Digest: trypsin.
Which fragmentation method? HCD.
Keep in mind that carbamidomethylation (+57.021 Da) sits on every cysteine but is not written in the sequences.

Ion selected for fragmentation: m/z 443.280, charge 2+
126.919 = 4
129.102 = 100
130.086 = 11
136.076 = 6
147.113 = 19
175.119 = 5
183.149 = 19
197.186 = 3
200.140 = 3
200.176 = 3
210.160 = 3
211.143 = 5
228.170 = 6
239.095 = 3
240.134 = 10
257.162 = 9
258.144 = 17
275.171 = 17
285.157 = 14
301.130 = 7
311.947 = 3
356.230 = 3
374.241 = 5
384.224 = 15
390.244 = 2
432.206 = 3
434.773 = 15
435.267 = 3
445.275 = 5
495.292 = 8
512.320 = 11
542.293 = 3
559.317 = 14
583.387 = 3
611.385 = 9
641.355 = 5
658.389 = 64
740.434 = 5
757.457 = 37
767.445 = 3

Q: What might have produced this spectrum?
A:
1. KVVNAVQK, confident

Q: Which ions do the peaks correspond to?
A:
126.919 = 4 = n/a
129.102 = 100 = y1-18
130.086 = 11 = y1-17
136.076 = 6 = n/a
147.113 = 19 = y1
175.119 = 5 = n/a
183.149 = 19 = n/a
197.186 = 3 = n/a
200.140 = 3 = n/a
200.176 = 3 = a2
210.160 = 3 = b2-18
211.143 = 5 = b2-17
228.170 = 6 = b2
239.095 = 3 = n/a
240.134 = 10 = n/a
257.162 = 9 = y2-18
258.144 = 17 = y2-17
275.171 = 17 = y2
285.157 = 14 = int VNA
301.130 = 7 = n/a
311.947 = 3 = n/a
356.230 = 3 = y3-18
374.241 = 5 = y3
384.224 = 15 = int VVNA
390.244 = 2 = n/a
432.206 = 3 = n/a
434.773 = 15 = parent-17(2+)
435.267 = 3 = n/a
445.275 = 5 = y4
495.292 = 8 = b5-17
512.320 = 11 = b5
542.293 = 3 = y5-17
559.317 = 14 = y5
583.387 = 3 = n/a
611.385 = 9 = b6
641.355 = 5 = y6-17
658.389 = 64 = y6
740.434 = 5 = y7-17
757.457 = 37 = y7
767.445 = 3 = n/a

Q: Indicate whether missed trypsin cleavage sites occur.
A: 1 altogether: after K1.